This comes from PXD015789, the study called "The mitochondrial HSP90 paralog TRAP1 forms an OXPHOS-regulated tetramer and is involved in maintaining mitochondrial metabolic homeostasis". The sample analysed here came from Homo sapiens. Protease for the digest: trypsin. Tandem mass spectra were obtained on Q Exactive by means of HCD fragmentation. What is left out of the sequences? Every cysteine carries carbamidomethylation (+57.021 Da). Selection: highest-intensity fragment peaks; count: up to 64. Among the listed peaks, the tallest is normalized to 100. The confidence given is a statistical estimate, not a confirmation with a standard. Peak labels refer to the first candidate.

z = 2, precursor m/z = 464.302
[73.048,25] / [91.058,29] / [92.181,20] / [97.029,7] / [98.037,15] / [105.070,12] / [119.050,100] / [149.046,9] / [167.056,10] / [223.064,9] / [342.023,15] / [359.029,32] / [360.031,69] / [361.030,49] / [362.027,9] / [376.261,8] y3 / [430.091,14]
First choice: LPKVNKTK
Est. probability: 0.60
Measured neutral mass: 926.589 Da